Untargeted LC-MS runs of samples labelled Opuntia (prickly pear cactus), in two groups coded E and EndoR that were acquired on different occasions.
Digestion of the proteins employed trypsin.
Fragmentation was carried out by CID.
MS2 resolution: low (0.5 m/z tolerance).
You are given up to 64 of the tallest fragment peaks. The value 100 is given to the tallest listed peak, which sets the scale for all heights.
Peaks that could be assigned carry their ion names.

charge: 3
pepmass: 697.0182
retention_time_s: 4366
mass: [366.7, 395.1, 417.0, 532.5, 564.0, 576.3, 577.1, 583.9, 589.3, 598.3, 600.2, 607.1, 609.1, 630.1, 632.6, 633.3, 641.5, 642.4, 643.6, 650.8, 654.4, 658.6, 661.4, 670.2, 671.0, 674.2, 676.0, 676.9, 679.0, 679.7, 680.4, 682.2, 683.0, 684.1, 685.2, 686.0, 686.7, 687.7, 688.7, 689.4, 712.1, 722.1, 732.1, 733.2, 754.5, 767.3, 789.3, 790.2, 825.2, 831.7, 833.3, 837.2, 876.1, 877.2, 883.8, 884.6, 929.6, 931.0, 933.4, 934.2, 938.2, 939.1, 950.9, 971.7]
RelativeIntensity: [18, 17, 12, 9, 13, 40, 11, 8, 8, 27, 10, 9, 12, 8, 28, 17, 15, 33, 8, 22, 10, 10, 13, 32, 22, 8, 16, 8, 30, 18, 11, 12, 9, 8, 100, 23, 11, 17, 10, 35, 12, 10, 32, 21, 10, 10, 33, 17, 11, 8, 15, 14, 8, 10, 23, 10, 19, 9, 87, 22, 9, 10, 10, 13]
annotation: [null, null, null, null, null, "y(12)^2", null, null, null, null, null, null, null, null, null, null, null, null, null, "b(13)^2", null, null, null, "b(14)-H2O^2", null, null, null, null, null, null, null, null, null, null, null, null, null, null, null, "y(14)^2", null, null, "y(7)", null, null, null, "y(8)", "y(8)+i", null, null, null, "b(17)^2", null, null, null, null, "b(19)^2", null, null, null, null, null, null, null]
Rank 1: TSYGFGVLLSSTSGPAFNAGR
Estimated probability: 0.99
Theoretical neutral mass: 2088.0276 Da; Intensity explained: 21%; Backbone bonds with an ion: 6 of 20; Order not shown by the fragments: T1-V7, S10-S13, P15-F17, N18-A19, G20-R21